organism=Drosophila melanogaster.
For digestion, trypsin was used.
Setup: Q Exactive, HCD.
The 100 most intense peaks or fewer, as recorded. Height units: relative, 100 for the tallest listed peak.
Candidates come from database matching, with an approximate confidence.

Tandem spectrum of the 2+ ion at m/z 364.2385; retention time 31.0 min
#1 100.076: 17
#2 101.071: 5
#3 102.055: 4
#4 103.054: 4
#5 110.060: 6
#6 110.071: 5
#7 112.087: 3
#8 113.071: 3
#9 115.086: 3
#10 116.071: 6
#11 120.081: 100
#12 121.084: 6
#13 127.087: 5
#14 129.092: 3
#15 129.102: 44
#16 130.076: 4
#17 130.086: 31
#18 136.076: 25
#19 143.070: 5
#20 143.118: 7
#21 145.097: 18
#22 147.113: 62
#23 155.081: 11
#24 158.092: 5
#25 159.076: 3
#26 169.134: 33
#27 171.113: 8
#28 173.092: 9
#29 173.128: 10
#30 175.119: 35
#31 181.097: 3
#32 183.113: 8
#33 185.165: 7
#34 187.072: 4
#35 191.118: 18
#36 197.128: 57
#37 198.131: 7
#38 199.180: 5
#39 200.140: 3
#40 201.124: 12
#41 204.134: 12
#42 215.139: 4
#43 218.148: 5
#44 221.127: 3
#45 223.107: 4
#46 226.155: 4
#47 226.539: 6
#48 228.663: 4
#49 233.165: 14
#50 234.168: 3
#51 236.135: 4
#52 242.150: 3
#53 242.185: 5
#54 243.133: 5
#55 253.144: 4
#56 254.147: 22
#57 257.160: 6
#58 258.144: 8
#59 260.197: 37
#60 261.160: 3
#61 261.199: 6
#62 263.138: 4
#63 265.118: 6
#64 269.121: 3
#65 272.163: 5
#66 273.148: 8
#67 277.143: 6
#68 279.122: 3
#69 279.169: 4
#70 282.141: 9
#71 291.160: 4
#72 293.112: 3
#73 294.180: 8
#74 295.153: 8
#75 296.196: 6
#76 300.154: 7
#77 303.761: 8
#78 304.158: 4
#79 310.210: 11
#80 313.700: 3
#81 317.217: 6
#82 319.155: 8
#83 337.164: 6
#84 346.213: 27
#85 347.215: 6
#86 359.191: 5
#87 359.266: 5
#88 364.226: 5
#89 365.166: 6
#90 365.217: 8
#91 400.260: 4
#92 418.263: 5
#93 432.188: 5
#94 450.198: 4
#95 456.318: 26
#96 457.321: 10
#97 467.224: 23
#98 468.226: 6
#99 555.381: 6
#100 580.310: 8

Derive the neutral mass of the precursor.
726.462 Da, found by subtracting 1.00728 from the m/z and multiplying the difference by 2.

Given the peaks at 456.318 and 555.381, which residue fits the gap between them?
Gap: 99.063 | Match: valine (V) | Residue mass: 99.068

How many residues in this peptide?
Residues: 7.

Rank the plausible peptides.
- ATVPVIK | probable, 95%

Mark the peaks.
129.10 y1-H2O, 130.09 y1-NH3, 145.10 a2, 147.11 y1, 155.08 b2-H2O, 173.09 b2, 228.66 y4++, 242.19 y2-H2O, 254.15 b3-H2O, 260.20 y2, 261.20 y2 iso1, 272.16 b3, 296.20 VPV internal, 310.21 PVI internal, 359.27 y3, 456.32 y4, 457.32 y4 iso1, 555.38 y5

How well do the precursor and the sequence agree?
The expected m/z is 364.2393, making the error -2.1 ppm.